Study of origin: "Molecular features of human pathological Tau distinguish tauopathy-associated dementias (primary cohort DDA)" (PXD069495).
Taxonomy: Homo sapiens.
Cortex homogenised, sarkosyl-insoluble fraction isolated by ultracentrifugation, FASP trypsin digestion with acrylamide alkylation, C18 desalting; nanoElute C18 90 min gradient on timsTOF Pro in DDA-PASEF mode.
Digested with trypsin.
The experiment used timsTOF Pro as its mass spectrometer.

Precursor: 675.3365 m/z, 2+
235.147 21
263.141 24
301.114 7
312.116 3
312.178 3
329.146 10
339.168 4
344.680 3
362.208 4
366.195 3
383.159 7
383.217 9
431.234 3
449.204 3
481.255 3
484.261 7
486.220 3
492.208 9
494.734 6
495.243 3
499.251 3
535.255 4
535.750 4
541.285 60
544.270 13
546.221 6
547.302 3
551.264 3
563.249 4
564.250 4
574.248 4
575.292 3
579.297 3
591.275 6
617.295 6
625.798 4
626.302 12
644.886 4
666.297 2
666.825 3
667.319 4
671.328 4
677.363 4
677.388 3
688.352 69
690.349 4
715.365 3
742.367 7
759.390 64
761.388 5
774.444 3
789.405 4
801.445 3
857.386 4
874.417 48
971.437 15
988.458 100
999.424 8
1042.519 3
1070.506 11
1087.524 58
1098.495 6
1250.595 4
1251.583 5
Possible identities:
1. VYVNDAFGTAHR | very high
Molecular formula: C60H88N18O18
Monoisotopic mass: 1348.6524 Da
Cleavages seen: 10 of 11
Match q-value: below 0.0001
Order taken from the database: H11-R12
Peak identities: 988.46 is y9; 688.35 is y6; 759.39 is y7; 541.29 is y5; 1087.52 is y10; 874.42 is y8; 263.14 is b2; 235.15 is a2; 971.44 is y9-NH3; 544.27 is y10 2+; 1070.51 is y10-NH3; 329.15 is internal VND; 383.22 is y3; 492.21 is internal YVND; 484.26 is y4; 742.37 is y7-NH3; 301.11 is internal NDA; 591.28 is b5; 494.73 is y9 2+; 617.30 is y11-NH3 2+; 535.75 is y10-NH3 2+; 574.25 is b5-NH3; 362.21 is b3; 1250.60 is y11; 857.39 is y8-NH3; 671.33 is y6-NH3; 535.26 is y10-H2O 2+; 625.80 is y11 2+; 486.22 is y9-NH3 2+; 366.20 is y3-NH3; 312.18 is y2; 666.83 is precursor-NH3 2+; 344.68 is y6 2+